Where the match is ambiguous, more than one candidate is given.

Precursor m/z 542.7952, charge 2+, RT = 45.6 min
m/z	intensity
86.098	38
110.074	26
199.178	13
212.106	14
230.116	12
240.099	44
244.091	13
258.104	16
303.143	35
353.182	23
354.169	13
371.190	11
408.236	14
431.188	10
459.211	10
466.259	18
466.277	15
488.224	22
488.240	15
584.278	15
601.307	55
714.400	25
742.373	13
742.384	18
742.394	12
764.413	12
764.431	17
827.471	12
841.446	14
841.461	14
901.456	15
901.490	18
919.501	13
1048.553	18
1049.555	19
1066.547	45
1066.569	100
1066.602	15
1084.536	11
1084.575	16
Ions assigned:
86.098 → imm. L/I
230.116 → a2
240.099 → b2-H2O
258.104 → b2
303.143 → y2
353.182 → b3-H2O
354.169 → b3-NH3
371.190 → b3
466.259 → b4-H2O
488.224 → y4
584.278 → y5-NH3
601.307 → y5
714.400 → y6
764.431 → b7-H2O
827.471 → y7
901.490 → b8-H2O
919.501 → b8
1084.575 → p
Peptide call: QEIILANHF (confidence 99%)
PTMs: none; Chemical formula: C50H77N13O14; Matched intensity: 48%; Observed mass: 1083.576 Da; Order not fixed by the main ion series: Q1-E2, A6-N7

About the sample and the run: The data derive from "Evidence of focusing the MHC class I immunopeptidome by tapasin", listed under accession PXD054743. Sample origin: Homo sapiens. Undigested sample; no protease applied. The spectra were recorded on TripleTOF 5600.